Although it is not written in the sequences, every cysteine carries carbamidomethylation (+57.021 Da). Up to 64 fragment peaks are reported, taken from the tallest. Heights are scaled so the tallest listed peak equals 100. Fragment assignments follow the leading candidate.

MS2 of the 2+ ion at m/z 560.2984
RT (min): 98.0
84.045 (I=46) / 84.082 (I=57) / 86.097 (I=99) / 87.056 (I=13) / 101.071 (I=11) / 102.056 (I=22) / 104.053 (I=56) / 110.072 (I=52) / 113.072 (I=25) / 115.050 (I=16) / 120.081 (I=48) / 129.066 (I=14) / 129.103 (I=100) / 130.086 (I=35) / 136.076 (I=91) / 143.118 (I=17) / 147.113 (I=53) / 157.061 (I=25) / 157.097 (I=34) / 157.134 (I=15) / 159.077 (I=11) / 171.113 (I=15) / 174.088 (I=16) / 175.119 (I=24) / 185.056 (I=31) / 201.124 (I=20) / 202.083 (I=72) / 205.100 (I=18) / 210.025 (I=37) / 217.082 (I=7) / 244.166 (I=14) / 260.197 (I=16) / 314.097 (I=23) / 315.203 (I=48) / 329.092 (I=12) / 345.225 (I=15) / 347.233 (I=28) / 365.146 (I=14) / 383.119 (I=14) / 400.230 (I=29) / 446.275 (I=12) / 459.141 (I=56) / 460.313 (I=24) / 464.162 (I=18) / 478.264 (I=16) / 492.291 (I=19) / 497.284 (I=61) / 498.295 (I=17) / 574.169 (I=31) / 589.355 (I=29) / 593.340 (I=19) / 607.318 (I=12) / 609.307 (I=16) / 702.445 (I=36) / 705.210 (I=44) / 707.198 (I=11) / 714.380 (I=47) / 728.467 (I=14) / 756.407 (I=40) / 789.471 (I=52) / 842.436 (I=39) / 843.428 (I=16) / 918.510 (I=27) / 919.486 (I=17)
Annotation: y1 +K 147.113; y2 +L 260.197; y3 +S 347.233; y4 +L 460.313; y5 +E 589.355; y6 +L 702.445; y7 +S 789.471; y8 +E 918.510; b2 +SN 202.083; y1-H2O 129.103; y1-NH3 130.086; b2-NH3 185.056; b3-NH3 314.097; a2 174.088; immonium E-H2O 84.045; immonium K-NH3 84.082; immonium L/I 86.097; immonium N 87.056; immonium E 102.056
Match: SNESLELSLK
Confidence in the match: near certain
PTMs: none; Precursor error: +0.3 ppm; Cleavages seen: 8 of 9; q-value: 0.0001; Source protein: Diaminopimelate epimerase (dapF, O25290); Position in protein: 236-245; Measured neutral mass: 1118.582 Da

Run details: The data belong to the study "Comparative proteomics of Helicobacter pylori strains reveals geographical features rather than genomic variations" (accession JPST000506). Sample conditions: organism: Helicobacter pylori. Protease used: trypsin.